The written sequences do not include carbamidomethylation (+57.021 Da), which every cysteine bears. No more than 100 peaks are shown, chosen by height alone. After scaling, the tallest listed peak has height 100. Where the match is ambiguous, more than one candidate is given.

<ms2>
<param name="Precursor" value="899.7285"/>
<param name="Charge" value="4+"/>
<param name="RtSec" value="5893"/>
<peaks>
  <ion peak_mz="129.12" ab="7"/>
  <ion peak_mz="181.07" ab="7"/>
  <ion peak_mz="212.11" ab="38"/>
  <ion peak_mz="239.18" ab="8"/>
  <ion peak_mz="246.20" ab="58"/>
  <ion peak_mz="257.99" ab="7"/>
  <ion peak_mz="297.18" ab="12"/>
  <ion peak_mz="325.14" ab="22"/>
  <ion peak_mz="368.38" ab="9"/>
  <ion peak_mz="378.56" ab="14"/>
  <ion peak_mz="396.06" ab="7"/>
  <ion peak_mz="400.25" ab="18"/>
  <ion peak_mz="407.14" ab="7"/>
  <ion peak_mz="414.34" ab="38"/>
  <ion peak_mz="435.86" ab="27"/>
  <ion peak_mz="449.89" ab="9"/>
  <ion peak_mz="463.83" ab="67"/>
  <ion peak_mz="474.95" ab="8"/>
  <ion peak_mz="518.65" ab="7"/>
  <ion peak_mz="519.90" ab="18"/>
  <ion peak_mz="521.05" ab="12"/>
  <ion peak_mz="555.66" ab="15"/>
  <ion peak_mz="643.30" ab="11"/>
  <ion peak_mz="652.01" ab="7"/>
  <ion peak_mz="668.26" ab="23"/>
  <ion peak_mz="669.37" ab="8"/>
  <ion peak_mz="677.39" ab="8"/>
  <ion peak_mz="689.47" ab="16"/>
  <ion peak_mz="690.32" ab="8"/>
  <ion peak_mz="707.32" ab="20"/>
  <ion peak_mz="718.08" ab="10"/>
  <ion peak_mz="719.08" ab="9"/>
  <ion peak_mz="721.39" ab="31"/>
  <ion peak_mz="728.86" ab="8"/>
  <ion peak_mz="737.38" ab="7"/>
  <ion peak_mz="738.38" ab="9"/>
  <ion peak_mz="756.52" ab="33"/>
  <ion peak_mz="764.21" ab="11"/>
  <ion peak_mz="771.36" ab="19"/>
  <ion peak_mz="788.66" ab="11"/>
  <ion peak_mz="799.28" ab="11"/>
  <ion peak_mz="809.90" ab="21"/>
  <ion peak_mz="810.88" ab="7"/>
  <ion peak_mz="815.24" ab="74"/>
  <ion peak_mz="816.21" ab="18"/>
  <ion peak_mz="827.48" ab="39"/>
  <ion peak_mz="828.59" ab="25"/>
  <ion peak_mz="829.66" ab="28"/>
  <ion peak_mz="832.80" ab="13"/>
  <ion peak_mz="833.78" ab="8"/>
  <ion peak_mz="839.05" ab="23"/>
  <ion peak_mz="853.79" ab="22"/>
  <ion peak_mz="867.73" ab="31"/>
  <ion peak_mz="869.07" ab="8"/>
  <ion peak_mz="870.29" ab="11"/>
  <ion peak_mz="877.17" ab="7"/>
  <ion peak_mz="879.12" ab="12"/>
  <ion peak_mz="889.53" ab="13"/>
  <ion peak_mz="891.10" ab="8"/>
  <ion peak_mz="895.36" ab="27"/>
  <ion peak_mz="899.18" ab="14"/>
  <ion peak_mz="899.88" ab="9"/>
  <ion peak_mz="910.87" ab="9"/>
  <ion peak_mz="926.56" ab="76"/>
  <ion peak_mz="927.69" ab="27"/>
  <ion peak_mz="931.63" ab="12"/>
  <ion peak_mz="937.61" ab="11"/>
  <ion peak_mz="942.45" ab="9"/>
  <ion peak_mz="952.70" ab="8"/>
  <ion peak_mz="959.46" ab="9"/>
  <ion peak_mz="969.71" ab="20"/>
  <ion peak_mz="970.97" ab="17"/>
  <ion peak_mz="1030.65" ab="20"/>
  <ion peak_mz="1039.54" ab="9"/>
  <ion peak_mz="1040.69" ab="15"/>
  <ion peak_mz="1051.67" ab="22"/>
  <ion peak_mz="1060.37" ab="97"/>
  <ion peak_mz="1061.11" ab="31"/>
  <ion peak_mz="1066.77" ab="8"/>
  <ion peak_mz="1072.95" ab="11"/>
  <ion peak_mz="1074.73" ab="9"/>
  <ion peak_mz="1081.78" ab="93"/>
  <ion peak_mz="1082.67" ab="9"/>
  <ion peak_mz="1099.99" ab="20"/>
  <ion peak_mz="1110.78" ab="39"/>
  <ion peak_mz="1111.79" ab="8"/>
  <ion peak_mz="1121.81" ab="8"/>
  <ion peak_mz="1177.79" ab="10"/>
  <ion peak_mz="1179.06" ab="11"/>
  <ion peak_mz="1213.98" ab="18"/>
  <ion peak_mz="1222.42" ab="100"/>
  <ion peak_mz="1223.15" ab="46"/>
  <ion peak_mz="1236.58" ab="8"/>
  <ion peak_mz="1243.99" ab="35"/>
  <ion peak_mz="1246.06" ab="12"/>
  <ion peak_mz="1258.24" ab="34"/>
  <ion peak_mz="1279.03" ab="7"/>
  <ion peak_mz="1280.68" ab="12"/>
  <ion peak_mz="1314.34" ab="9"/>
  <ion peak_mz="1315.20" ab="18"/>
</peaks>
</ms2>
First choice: no confident match
Observed mass: 3594.885 Da

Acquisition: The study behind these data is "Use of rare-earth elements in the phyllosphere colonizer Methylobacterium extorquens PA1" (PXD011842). The sample was taken from Methylorubrum extorquens PA1. Conditions of this sample: strain: PA1; material: bacterial cells. Protein digestion was performed with trypsin. For these measurements the instrument was Orbitrap Fusion and fragmentation was done by HCD. The fragment scans are low resolution (about ±0.5 m/z).